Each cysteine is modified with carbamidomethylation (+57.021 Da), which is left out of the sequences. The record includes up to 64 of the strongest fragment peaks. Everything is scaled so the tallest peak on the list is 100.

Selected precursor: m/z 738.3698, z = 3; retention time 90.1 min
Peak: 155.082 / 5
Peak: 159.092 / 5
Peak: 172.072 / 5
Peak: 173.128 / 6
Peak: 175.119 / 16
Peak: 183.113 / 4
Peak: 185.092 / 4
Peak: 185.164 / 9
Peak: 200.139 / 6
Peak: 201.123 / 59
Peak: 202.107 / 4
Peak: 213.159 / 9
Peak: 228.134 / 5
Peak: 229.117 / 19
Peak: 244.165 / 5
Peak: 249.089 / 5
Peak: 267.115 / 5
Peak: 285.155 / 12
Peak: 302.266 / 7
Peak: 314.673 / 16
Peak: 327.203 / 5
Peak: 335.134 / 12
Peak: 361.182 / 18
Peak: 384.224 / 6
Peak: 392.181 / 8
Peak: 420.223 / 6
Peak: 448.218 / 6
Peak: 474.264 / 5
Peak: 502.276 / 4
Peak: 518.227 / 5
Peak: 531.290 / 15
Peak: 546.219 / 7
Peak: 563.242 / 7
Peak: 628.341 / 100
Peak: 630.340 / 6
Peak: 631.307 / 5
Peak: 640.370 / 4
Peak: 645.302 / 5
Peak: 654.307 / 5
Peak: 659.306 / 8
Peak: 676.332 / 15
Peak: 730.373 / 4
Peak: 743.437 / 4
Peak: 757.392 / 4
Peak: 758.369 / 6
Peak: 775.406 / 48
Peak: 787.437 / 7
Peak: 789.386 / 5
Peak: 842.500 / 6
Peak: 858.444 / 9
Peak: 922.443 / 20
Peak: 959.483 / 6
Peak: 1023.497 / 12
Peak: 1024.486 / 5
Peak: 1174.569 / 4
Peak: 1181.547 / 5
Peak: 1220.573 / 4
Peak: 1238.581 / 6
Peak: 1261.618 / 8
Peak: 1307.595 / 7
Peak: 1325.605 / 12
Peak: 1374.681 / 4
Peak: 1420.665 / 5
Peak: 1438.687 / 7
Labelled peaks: 175.119 = y1 +R, 361.182 = y3 +GE, 474.264 = y4 +I, 531.290 = y5 +G, 628.341 = y6 +P, 314.673 = y6²⁺, 922.443 = y8 +M[Oxidation]F, 1023.497 = y9 +T, 1181.547 = y11 +GT, 1238.581 = y12 +G, 1325.605 = y13 +S, 229.117 = b2 +DL, 392.181 = b3 +Y, 563.242 = b5 +GN, 676.332 = b6 +I, 775.406 = b7 +V, 1438.687 = b14, 858.444 = y8-CH4SO, 1220.573 = y12-H2O, 1261.618 = y13-CH4SO, 1307.595 = y13-H2O, 654.307 = y13-H2O²⁺, 546.219 = b5-NH3, 659.306 = b6-NH3, 757.392 = b7-H2O, 758.369 = b7-NH3, 1374.681 = b14-CH4SO, 1420.665 = b14-H2O, 201.123 = a2, 155.082 = internal-PG, 172.072 = internal-GN, 185.164 = internal-IV-CO, 200.139 = internal-NI-CO, 213.159 = internal-IV, 228.134 = internal-NI, 249.089 = internal-TM[Oxidation], 285.155 = internal-GNI, 327.203 = internal-NIV, 335.134 = internal-YGN, 384.224 = internal-GNIV, 448.218 = internal-LYGN
Peptide candidates:
* DLYGNIVLSGGTTM[Oxidation]FPGIGER 0.99
Mods: oxidation on M14; Molecular formula: C97H153N25O32S; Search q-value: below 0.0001; Species: Ectocarpus siliculosus; Neutral mass: 2212.088 Da; Stretches of unproven order: D1-L2, G4-N5, G11-T12, G19-E20

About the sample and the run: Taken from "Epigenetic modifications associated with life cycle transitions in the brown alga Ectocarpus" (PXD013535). Sample organism: Ectocarpus siliculosus. Recorded for this sample: strain: Ec32; material: histones from isolated nuclei; extract: acid-extracted histones, SDS-PAGE gel band, protease digest. The protein sample was treated with trypsin for digestion. MS instrument: Q Exactive HF-X | fragmentation: HCD.